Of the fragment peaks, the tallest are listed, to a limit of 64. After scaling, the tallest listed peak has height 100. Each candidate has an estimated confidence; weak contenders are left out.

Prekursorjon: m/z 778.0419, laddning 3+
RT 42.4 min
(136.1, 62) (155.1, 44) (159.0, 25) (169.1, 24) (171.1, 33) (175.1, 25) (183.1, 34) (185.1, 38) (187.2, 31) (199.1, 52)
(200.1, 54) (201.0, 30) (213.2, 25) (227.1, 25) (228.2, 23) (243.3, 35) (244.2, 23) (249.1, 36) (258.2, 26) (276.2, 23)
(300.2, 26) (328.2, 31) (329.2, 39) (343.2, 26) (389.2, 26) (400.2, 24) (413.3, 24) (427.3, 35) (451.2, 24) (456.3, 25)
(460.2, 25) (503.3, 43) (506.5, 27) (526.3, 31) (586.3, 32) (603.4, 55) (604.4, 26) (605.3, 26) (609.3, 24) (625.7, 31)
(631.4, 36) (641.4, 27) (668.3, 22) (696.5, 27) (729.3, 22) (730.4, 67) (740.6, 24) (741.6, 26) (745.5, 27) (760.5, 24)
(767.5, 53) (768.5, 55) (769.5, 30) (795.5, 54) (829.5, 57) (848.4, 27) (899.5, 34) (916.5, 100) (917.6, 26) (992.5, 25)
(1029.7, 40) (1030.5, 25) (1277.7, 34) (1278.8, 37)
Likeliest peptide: AQEACGPLEMDSALSVVQNLEK [0.99]
Mods: none | Elemental formula: C97H162N26O36S2 | Mass error: -2.0 ppm | Share of listed intensity explained: 29% | Bond coverage: 12 of 21 | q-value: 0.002 | Source protein: Talin-1 (Tln1, P26039) | Residues: 1041-1062 | Species: Mus musculus
Ion assignments:
  276.2 y2
  389.2 y3
  503.3 y4
  631.4 y5
  730.4 y6
  829.5 y7
  916.5 y8
  1029.7 y9
  200.1 b2
  329.2 b3
  400.2 b4
  899.5 b9
  258.2 y2-H2O
  183.1 b2-NH3
  917.6 y8 13C

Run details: organism=Mus musculus. Conditions of this sample: strain: C57BL/6J; material: sciatic nerve myelin fraction (pooled nerves); extract: myelin isolated by sucrose gradient ultracentrifugation. Digested with trypsin. Run on Orbitrap Fusion Lumos, fragmented with HCD. Fragment tolerance: 0.5 m/z.